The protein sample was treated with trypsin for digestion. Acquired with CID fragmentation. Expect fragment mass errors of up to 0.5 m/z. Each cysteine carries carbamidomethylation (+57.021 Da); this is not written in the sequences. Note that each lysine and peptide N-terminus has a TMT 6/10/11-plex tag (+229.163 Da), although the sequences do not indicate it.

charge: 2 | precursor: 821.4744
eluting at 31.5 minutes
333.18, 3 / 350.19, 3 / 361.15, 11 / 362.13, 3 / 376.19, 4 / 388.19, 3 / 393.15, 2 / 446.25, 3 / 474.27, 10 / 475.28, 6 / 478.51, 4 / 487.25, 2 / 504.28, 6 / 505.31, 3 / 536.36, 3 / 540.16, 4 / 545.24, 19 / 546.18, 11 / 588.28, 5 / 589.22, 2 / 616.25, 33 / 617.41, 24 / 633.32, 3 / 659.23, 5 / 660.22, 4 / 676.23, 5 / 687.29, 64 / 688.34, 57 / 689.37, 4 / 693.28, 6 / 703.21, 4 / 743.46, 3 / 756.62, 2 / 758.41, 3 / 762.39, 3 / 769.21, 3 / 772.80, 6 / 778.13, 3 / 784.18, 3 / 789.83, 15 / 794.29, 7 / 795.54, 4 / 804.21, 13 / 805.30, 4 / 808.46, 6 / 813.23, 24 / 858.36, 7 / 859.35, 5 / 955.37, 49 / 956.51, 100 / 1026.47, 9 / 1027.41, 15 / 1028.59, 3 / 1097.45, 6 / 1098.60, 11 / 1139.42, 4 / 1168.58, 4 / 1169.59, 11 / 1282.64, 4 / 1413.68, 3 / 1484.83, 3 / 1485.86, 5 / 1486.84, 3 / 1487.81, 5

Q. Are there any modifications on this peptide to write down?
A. No reportable modification.

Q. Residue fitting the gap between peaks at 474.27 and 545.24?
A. The gap comes to 70.97. The residue that fits is alanine (A), residue mass 71.04.

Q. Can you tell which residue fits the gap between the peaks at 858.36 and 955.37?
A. The residue mass of proline (P) is 97.05, which matches the gap of 97.01.

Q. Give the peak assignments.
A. 333.18 is a1, 361.15 is b1, 362.13 is b1 isotope, 376.19 is y1, 446.25 is a2, 474.27 is b2, 487.25 is y2-NH3, 504.28 is y2, 545.24 is b3, 588.28 is a4, 616.25 is b4, 633.32 is y3, 687.29 is b5, 813.23 is precursor-NH3++, 858.36 is y5, 955.37 is y6, 1026.47 is y7, 1097.45 is y8, 1168.58 is y9

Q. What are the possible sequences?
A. MLAAAPPQEQK (99%)

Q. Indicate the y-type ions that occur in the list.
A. y1, y2, y3, y5, y6, y7, y8 and y9.

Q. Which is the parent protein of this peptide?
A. Polyadenylate-binding protein 4 (PABPC4, Q13310), residues 558 to 568.